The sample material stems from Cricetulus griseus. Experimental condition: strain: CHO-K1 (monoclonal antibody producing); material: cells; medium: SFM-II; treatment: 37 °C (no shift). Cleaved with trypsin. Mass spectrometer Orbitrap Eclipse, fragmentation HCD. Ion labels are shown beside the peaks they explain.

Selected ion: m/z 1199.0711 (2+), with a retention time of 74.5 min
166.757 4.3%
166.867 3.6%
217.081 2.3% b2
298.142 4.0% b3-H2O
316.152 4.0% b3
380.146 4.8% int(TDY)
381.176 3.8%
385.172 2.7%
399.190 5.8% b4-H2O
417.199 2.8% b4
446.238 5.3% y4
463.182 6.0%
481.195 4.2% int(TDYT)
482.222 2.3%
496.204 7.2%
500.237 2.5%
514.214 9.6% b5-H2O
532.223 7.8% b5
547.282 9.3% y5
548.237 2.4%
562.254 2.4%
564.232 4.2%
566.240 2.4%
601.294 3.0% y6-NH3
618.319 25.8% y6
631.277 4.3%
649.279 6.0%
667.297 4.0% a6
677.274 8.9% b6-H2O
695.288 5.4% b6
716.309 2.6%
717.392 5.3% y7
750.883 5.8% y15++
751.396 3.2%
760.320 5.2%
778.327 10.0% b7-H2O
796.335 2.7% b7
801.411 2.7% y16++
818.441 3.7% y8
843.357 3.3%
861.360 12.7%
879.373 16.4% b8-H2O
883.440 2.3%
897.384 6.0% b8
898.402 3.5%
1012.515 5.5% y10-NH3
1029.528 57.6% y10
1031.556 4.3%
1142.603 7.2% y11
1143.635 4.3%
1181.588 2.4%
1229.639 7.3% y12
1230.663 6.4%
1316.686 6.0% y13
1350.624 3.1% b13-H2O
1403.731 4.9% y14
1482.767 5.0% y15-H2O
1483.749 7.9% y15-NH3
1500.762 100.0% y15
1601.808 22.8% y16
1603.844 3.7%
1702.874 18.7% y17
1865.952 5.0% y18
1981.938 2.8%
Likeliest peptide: ESVTDYTTPSSSLPNTVATNNAK [very strong, 99%]
Calculated monoisotopic mass: 2396.1343 Da | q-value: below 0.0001 | Protein match: Protein PRRC2C isoform X2 (Prrc2c, A0A9J7JSD1) | Location: 2155-2177 | Neutral mass: 2396.128 Da